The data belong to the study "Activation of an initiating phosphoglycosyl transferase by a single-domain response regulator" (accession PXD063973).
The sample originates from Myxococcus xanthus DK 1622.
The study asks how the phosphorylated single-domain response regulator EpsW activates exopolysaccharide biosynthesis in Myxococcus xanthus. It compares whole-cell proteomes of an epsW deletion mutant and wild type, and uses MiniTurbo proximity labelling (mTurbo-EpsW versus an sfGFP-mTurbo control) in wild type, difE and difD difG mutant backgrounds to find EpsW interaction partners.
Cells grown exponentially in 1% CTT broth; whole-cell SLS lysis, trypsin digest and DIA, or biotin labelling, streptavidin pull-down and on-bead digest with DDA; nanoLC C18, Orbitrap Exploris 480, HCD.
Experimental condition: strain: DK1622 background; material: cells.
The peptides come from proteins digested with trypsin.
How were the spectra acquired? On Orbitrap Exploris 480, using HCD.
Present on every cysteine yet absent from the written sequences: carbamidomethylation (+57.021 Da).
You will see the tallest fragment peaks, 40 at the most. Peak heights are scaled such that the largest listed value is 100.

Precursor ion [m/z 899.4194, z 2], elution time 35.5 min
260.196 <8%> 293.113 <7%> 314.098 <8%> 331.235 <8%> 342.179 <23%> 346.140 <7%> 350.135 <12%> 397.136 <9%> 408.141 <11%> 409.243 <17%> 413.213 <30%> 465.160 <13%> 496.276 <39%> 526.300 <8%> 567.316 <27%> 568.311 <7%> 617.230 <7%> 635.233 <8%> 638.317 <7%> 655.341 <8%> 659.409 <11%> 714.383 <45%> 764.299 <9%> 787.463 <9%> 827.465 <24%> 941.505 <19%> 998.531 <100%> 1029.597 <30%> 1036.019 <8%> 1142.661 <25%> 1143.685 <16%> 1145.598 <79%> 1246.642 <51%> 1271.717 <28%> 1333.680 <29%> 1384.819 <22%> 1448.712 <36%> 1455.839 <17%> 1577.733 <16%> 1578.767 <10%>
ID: GYEDSTFGNIFASYVK (0.99)
PTMs: none
Chemical formula: C83H116N18O27
Mass error: -0.8 ppm
Explained intensity: 63%
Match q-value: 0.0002
Neutral mass: 1796.824 Da
Cleavage: one end was not made by the enzyme
Order not fixed by the main ion series: G1-Y2, Y14-K16
Ions assigned:
mz,ion
293.113,int. YE
350.135,b3
408.141,int. YED
409.243,y3
465.160,b4
496.276,y4
567.316,y5
635.233,b6-H2O
714.383,y6
827.465,y7
941.505,y8
998.531,y9
1145.598,y10
1246.642,y11
1333.680,y12
1448.712,y13
1577.733,y14